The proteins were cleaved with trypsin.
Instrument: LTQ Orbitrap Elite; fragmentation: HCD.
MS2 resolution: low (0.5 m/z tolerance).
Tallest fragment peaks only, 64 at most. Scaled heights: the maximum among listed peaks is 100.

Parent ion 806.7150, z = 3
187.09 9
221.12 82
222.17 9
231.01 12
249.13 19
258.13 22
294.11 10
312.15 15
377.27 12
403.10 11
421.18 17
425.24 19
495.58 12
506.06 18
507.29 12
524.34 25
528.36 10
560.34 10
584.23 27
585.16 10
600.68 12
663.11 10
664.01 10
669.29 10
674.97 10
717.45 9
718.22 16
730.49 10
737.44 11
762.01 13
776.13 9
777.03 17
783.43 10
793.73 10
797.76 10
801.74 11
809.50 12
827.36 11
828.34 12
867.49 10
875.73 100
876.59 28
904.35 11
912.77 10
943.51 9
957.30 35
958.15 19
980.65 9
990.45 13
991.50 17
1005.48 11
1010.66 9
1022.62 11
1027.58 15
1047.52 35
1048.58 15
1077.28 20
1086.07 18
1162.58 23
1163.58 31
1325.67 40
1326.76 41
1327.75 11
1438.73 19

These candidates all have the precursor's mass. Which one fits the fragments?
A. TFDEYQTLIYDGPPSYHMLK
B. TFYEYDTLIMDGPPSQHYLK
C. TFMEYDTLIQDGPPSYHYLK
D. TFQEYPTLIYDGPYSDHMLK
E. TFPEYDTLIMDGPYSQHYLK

Option D. Matched b and y ions: 4 for A, 2 for B, 2 for C, 20 for D and 3 for E.

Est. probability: 99%
Annotated peaks:
mz,ion
875.73,y15²⁺
221.12,a2
1326.76,y11 M+1
1325.67,y11
957.30,y16²⁺
1047.52,y9
584.23,y15³⁺
524.34,y9²⁺
1162.58,y10
249.13,b2
1438.73,y12
1048.58,y9 M+1
990.45,y8
377.27,b3
1005.48,b17-H2O²⁺
867.49,b7
669.29,b5
730.49,y6
528.36,y4
980.65,b8